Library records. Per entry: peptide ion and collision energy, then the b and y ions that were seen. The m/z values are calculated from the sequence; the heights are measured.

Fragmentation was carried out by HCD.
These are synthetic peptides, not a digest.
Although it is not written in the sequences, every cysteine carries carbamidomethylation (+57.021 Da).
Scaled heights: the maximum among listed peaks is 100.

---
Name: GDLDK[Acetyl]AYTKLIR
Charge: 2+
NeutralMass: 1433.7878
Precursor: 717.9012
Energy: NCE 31
mzs: [175.119, 286.140, 288.203, 401.167, 401.287, 517.821, 529.382, 571.272, 575.335, 630.430, 631.877, 642.309, 689.390, 793.493, 864.530, 906.420, 1034.636, 1149.663]
intensities: [32, 27, 11, 6, 14, 48, 14, 5, 34, 29, 55, 6, 5, 73, 100, 4, 28, 44]
assignment: ["y1", "b3", "y2", "b4", "y3", "y8^2", "y4", "b5", "y9^2", "y5", "y10^2", "b6", "y11^2", "y6", "y7", "b8", "y8", "y9"]

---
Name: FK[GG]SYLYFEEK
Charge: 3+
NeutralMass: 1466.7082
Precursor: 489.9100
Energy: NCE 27
mzs: [147.113, 276.155, 276.637, 320.658, 358.169, 377.200, 390.214, 405.198, 414.711, 477.246, 552.266, 640.309, 715.330, 753.393, 828.414, 916.456, 1078.509]
intensities: [7, 23, 10, 1, 17, 1, 6, 20, 1, 4, 100, 37, 94, 48, 10, 8, 1]
assignment: ["y1", "y2", "y4^2", "b4^2", "y5^2", "b5^2", "b2", "y3", "y6^2", "b3", "y4", "b4", "y5", "b5", "y6", "b6", "y8"]

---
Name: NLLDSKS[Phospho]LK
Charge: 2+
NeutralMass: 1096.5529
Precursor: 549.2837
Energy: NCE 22
mzs: [147.113, 228.134, 260.197, 341.218, 427.195, 435.720, 456.245, 492.262, 543.277, 555.290, 642.322, 671.372, 757.349, 838.371, 870.433]
intensities: [13, 68, 11, 27, 5, 19, 8, 22, 5, 3, 15, 11, 56, 5, 100]
assignment: ["y1", "b2", "y2", "b3", "y3", "y7^2", "b4", "y8^2", "b5", "y4", "y5", "b6", "y6", "b7", "y7"]